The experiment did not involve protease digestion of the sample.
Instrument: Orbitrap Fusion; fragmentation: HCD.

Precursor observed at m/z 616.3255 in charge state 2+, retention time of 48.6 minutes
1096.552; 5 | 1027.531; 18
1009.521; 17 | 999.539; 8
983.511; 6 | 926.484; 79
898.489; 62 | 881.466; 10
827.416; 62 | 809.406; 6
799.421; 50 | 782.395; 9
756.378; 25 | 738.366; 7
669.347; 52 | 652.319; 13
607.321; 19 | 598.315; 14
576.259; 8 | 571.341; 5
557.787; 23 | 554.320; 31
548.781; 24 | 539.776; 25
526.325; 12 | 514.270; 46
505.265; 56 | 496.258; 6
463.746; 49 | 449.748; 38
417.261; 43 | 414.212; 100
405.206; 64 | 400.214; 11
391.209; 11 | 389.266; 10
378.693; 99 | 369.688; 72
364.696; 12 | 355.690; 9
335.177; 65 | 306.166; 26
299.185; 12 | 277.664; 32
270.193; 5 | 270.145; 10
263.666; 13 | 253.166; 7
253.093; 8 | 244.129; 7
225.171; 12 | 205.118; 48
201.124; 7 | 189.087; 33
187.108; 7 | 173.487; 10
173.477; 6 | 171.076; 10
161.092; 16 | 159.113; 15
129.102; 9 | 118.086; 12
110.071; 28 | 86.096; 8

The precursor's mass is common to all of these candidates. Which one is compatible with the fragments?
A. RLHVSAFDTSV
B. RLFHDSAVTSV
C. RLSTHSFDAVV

RLFHDSAVTSV (B). Matched fragment ions of the b and y series: 9 for A, 17 for B and 3 for C.

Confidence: 99%
Annotation: 118.086 -> y1, 205.118 -> y2, 306.166 -> y3, 270.193 -> b2, 417.261 -> b3, 554.320 -> b4, 669.347 -> b5, 335.177 -> b5^2, 756.378 -> b6, 378.693 -> b6^2, 827.416 -> b7, 414.212 -> b7^2, 926.484 -> b8, 463.746 -> b8^2, 1027.531 -> b9, 514.270 -> b9^2, 557.787 -> b10^2, 187.108 -> y2-H2O, 253.166 -> b2-NH3, 652.319 -> b5-NH3, 738.366 -> b6-H2O, 369.688 -> b6-H2O^2, 809.406 -> b7-H2O, 405.206 -> b7-H2O^2, 1009.521 -> b9-H2O, 505.265 -> b9-H2O^2, 1096.552 -> b10-H2O, 548.781 -> b10-H2O^2, 389.266 -> a3, 526.325 -> a4, 799.421 -> a7, 898.489 -> a8, 999.539 -> a9, 607.321 -> precursor-H2O^2, 161.092 -> int(TS-CO), 171.076 -> int(TS-H2O), 189.087 -> int(TS), 201.124 -> int(VT), 253.093 -> int(HD), 86.096 -> imm L/I, 110.071 -> imm H